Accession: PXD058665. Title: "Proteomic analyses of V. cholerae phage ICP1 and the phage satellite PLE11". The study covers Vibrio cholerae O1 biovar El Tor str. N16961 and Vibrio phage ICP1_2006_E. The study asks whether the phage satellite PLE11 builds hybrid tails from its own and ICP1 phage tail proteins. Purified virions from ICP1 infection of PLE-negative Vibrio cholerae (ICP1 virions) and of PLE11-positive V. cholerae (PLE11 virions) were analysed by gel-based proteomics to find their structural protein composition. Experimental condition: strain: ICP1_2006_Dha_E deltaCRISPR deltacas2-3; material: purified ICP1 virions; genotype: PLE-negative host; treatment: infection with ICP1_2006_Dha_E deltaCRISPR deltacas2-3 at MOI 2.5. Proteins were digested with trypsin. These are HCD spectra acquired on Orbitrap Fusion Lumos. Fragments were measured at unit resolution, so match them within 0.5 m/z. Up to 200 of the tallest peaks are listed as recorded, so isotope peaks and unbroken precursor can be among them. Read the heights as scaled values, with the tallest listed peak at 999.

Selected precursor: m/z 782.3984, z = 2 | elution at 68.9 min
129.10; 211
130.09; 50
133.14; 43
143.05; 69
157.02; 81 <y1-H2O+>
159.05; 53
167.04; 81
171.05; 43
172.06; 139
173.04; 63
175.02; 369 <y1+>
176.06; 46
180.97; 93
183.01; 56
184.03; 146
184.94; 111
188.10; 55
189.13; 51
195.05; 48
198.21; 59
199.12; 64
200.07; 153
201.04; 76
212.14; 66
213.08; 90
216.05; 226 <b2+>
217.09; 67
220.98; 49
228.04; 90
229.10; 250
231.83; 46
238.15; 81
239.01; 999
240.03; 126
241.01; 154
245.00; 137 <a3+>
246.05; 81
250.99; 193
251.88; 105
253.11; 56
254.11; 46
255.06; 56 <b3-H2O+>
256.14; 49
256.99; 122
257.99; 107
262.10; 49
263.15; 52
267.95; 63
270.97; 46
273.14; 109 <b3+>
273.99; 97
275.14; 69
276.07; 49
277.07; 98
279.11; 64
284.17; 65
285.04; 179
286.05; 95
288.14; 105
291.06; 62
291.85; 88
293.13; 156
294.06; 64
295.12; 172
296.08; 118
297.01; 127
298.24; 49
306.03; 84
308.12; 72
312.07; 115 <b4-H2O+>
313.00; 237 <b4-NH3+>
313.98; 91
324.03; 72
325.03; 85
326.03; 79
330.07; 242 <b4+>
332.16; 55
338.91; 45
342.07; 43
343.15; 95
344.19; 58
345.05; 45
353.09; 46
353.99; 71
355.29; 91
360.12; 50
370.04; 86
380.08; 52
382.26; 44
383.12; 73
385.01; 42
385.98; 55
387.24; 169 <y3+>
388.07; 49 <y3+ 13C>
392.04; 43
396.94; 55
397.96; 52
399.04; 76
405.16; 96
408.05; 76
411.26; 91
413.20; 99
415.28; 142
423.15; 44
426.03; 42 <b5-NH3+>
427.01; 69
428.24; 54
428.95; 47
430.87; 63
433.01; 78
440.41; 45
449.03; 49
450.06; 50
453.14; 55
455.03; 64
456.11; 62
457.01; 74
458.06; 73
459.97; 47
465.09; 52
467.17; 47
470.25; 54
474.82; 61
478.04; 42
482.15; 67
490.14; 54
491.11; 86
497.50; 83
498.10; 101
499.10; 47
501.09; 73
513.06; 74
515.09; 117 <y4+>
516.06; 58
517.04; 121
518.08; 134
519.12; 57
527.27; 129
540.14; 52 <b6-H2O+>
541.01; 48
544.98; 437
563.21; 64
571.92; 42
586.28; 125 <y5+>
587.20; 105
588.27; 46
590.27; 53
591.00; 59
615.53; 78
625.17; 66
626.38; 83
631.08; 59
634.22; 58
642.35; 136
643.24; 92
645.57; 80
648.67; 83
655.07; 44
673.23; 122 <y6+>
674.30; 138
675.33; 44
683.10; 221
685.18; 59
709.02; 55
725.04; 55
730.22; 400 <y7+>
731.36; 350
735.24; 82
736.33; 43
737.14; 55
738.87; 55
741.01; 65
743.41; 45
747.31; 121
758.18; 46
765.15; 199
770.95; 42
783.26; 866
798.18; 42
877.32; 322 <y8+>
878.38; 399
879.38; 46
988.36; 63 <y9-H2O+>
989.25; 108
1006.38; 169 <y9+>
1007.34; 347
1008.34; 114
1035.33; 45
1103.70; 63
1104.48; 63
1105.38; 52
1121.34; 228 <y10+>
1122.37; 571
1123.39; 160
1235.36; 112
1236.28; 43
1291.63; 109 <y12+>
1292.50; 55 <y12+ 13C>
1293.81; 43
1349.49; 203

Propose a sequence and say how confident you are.
1. TNGGIDEFGSAQLVR (prob. 99%)

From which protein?
Uncharacterized protein ORF120 (ORF120, F1D1E3, Vibrio phage), residues 20 to 34.

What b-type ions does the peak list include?
b2, b3 and b4.

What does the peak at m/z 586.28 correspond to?
The peak at m/z 586.28 belongs to y5+, i.e. the last 5 residues (AQLVR), charge 1+.